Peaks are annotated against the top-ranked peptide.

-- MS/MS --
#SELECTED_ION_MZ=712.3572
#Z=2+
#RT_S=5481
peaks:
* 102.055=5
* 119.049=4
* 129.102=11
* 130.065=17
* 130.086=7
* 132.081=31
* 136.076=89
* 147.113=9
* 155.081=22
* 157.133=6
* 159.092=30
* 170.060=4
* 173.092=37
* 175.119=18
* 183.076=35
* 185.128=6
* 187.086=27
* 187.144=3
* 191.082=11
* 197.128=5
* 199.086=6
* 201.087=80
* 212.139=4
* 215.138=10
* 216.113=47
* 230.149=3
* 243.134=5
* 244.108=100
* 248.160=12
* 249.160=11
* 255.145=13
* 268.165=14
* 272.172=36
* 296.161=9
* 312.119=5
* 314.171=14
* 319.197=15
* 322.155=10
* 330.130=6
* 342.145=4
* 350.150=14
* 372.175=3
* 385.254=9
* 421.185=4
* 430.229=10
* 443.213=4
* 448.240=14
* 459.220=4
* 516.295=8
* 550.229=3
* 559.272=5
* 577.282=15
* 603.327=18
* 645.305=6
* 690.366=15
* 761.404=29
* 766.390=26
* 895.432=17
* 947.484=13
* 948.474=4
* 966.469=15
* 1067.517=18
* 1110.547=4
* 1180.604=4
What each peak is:
175.119	y1
272.172	y2
385.254	y3
516.295	y4
603.327	y5
766.390	y6
895.432	y7
966.469	y8
1067.517	y9
1180.604	y10
244.108	b2
255.145	y2-NH3
216.113	a2
155.081	internal TA-H2O
173.092	internal TA
187.144	internal IT-CO
197.128	internal IT-H2O
215.138	internal IT
102.055	E immonium
136.076	Y immonium
159.092	W immonium
Shortlist:
#1 GWITAEYSMLPR [0.98]
PTMs: none
Chemical formula: C65H98N16O18S
Theoretical neutral mass: 1422.6966 Da
Mass error: +2.3 ppm
Matched intensity: 51%
Bond coverage: 10 of 11
From protein: Ribonuclease PH (rph, A0A0B6AJX1)
Protein's organism: Priestia megaterium
Observed mass: 1422.700 Da
Likely co-fragmented peptide: EAIYWAIEEATK (2+, m/z 712.36): y1 147.113, b2 201.087, y2 248.160, b3 314.171, y3 319.197, y4 448.240, y5 577.282, y6 690.366, y7 761.404, y8 947.484, y9 1110.547

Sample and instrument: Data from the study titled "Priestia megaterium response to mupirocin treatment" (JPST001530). The sample was prepared from Priestia megaterium NBRC 15308 = ATCC 14581. Recorded for this sample: strain: NBRC 15308 (ATCC 14581). Cleaved with trypsin. The mass spectrometer was Q Exactive.